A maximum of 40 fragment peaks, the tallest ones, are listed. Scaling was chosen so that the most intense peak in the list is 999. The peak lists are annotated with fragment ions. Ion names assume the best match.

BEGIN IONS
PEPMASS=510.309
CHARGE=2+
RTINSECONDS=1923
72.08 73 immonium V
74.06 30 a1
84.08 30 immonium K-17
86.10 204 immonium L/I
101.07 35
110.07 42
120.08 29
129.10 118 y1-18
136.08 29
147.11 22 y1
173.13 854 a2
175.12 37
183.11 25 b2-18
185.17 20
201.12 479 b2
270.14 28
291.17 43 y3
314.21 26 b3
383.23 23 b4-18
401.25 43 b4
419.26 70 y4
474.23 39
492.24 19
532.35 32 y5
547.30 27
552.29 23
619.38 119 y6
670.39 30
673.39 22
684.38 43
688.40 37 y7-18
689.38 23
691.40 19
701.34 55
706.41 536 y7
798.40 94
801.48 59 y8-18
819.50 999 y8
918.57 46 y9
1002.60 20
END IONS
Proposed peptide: TVISSIKGSK (prob. 99%)
Monoisotopic mass: 1018.6023 Da
Backbone bonds with an ion: 8 of 9
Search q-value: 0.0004
Source protein: Zinc finger protein 106 (ZNF106, Q9H2Y7)
Residues: 1498-1507
Measured neutral mass: 1018.603 Da

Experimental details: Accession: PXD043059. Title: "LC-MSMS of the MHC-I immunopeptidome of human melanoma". organism=Homo sapiens. Experimental condition: extract: MHC class I immunoprecipitated peptides. No digest: the peptides were measured without adding a protease. Analysis was carried out on orbitrap.